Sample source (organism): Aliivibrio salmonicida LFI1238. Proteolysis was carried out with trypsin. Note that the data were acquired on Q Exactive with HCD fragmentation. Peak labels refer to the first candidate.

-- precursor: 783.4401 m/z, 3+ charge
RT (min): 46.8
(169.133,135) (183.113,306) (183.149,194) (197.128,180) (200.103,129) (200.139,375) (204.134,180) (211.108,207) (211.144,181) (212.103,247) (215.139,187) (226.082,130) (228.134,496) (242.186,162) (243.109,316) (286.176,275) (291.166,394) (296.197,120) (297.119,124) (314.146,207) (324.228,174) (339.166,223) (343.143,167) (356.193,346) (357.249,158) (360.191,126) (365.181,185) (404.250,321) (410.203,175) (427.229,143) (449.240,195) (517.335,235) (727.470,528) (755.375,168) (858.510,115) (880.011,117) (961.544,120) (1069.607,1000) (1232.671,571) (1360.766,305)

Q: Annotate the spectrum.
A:
183.15	int. PI-CO
197.13	int. TL-H2O
200.10	int. QA
200.14	a2
204.13	y2
211.11	b2-NH3
211.14	int. PI
212.10	int. PN
215.14	int. TL
228.13	b2
242.19	int. IK
243.11	int. NQ
286.18	int. TLA
291.17	y3
314.15	int. NQA
324.23	int. PII
339.17	b3-NH3
343.14	int. PNM
356.19	b3
404.25	y4
410.20	b4-NH3
427.23	b4
449.24	int. AYTL
517.34	y5
727.47	y7
858.51	y8
880.01	y16²⁺
961.54	y17²⁺
1069.61	y10
1232.67	y11
1360.77	y12

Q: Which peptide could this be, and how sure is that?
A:
#1 LNQAYTLAIKYPNMPIILSGK [high]

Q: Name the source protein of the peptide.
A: Exported protein, putative phage protein (VSAL_I0775, B6EH31), residues 135 to 155.